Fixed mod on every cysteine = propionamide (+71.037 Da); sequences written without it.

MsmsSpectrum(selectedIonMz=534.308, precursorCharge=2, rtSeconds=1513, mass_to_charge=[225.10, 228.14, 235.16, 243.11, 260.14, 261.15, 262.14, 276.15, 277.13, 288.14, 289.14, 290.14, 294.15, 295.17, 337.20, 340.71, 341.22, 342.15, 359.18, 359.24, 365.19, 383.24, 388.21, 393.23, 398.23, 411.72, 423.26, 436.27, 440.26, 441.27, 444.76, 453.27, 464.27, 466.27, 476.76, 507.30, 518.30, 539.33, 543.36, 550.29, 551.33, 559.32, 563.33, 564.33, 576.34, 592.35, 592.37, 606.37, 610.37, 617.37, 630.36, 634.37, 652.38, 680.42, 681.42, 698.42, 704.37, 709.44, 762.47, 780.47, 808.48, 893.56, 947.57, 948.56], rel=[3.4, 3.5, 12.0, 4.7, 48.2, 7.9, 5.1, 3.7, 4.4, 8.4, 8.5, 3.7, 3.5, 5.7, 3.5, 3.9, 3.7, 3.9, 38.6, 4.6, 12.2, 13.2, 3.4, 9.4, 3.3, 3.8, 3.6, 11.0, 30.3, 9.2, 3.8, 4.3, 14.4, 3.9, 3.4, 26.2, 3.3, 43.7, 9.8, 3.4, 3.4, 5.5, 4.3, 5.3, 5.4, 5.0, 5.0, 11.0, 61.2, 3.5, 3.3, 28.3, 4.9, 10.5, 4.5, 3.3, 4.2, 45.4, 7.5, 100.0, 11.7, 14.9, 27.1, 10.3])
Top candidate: CLAVAVGHVK
Confidence: 0.99
Mods: only the fixed ones
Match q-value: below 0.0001
From protein: Large ribosomal subunit protein uL1 (RPL10A, P62906)
Protein's organism: Homo sapiens
Observed mass: 1066.601 Da
Cleavage: one end was not made by the enzyme
Residues whose order the peaks leave open: V9-K10
Fragment annotation: {"383.24": "y3", "440.26": "y4", "539.33": "y5", "610.37": "y6", "709.44": "y7", "780.47": "y8", "893.56": "y9", "288.14": "b2", "359.18": "b3", "411.72": "b8 2+", "260.14": "a2", "228.14": "int. AVG", "294.15": "int. VGH", "341.22": "int. AVAV", "365.19": "int. AVGH", "393.23": "int. VGHV"}

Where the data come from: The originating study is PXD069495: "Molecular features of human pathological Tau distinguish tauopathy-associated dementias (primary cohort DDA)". Sample origin: Homo sapiens. Conditions of this sample: material: cerebral cortex; clinical group: chronic traumatic encephalopathy; extract: sarkosyl-insoluble fraction. Cleaved with trypsin. What were the spectra measured on? timsTOF Pro.